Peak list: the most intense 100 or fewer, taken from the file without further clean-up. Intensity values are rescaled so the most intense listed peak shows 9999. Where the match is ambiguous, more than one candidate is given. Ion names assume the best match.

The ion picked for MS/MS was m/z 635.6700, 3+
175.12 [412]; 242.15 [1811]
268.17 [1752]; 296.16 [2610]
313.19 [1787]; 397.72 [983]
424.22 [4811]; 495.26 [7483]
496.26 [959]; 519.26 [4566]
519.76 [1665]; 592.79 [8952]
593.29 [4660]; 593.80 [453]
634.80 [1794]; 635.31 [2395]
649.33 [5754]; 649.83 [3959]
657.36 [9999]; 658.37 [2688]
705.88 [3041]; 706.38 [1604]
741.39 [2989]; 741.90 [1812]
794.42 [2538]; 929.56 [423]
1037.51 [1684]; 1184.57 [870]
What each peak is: y(1) +R = 175.12; y(7) = 657.36; y(8) +H = 794.42; y(8)²⁺ = 397.72; y(11) +GAD = 1037.51; y(11)²⁺ = 519.26; y(12) +F = 1184.57; y(12)²⁺ = 592.79; y(13)²⁺ +L = 649.33; y(14)²⁺ +L = 705.88; y(15)²⁺ +A = 741.39; b(3) +[-17.0265]-QAI = 296.16; b(4) +Q = 424.22; b(5) +A = 495.26; a(3) = 268.17; int IQ = 242.15; int AIQ = 313.19; b(5) isotope = 496.26; y(11)²⁺ isotope = 519.76; y(12)²⁺ isotope = 593.29; y(12)²⁺ 2nd isotope = 593.80; y(13)²⁺ isotope = 649.83; y(7) isotope = 658.37; y(14)²⁺ isotope = 706.38; y(15)²⁺ isotope = 741.90
Matches:
1. [-17.0265]-QAIQALLFGADHPAVTGGR	99%
Mods: cyclisation to pyroglutamate on the N-terminus; Monoisotopic mass: 1903.9904 Da; Precursor error: -1.2 ppm; Intensity explained: 95%; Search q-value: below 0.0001; Organism: Pseudomonas putida

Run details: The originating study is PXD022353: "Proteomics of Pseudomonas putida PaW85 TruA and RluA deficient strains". The sample derives from Pseudomonas putida KT2440. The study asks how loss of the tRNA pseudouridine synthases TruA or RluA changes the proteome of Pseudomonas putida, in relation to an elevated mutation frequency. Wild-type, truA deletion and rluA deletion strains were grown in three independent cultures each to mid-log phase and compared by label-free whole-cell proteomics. Conditions of this sample: strain: PaW85 (KT2440 isogenic); material: whole cells; genotype: rluA deletion; medium: M9 glucose + casamino acids; time: mid-log phase. Digestion was done with trypsin. What were the spectra measured on? LTQ Orbitrap XL.